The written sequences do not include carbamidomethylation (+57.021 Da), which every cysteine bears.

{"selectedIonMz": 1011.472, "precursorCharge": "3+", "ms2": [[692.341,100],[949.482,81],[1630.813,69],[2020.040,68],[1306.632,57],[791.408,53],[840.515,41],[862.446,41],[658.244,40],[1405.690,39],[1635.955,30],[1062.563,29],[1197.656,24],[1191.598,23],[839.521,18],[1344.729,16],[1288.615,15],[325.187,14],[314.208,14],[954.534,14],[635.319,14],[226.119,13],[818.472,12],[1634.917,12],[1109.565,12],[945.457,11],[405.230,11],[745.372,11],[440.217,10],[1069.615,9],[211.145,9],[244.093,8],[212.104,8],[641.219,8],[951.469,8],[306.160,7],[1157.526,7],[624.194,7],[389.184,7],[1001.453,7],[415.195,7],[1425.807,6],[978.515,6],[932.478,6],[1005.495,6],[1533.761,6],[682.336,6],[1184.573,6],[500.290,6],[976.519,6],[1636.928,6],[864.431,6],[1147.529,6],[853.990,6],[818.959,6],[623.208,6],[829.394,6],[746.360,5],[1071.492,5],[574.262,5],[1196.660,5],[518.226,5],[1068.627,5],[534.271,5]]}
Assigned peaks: 306.160 is y2 +MR | 405.230 is y3 +V | 534.271 is y4 +E | 635.319 is y5 +T | 692.341 is y6 +G | 791.408 is y7 +V | 862.446 is y8 +A | 949.482 is y9 +S | 1062.563 is y10 +L | 1191.598 is y11 +E | 1306.632 is y12 +D | 1405.690 is y13 +V | 1533.761 is y15 +GA | 1630.813 is y16 +P | 244.093 is b2 +DQ | 658.244 is b6 | 1157.526 is b11 | 1288.615 is y12-H2O | 641.219 is b6-NH3 | 212.104 is int(NP) | 226.119 is int(PGA) | 325.187 is int(PGAV) | 440.217 is int(PGAVD) | 500.290 is int(PVFGV)
Best match: DQNDNAPVFGVMNPGAVDELSAVGTEVMR (very strong)
Chemical formula: C127H202N36O46S2
Theoretical neutral mass: 3031.4015 Da
Share of listed intensity explained: 60%
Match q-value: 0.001
Protein's organism: Danio rerio
Precursor neutral mass: 3031.394 Da
Stretches of unproven order: D1-Q2, N3-A6, P7-V11, M12-N13, G15-A16, M28-R29

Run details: The sample material stems from Danio rerio. Experimental condition: material: regenerating mandible tissue. Digestion was done with trypsin. MS/MS acquired on Q Exactive HF. Fragment peaks have been charge-reduced to 1+ wherever their charge could be determined.